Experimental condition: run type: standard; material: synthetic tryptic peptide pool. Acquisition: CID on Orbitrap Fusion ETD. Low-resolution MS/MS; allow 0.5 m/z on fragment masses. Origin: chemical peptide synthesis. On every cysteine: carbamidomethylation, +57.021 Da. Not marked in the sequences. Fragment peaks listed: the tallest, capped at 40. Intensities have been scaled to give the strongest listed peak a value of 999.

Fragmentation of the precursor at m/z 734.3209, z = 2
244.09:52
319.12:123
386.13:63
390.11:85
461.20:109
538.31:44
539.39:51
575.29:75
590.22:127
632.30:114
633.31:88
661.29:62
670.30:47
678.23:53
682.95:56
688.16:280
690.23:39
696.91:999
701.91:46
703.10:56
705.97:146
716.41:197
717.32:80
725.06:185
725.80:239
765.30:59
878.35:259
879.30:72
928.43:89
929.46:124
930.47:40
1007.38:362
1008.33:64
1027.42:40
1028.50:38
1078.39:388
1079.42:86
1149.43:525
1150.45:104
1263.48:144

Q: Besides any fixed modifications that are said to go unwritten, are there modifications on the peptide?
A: Modifications to report: none.

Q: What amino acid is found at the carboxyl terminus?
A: G (glycine).

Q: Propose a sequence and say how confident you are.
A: SDYYHVLEAANEG
P(correct): 99%

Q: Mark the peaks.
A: y3 (319.12), y4 (390.11), y5 (461.20), b10++ (575.29), y6 (590.22), b11++ (632.30), b12++ (696.91), p-H2O++ (725.06), b6 (765.30), b7 (878.35), b7 iso1 (879.30), b8 (1007.38), b8 iso1 (1008.33), b9 (1078.39), b9 iso1 (1079.42), b10 (1149.43), b10 iso1 (1150.45), b11 (1263.48)

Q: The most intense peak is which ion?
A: Ion b12++ is the peak at m/z 696.91: the first 12 residues (SDYYHVLEAANE), charge 2+.

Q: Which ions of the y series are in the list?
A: y3, y4, y5 and y6.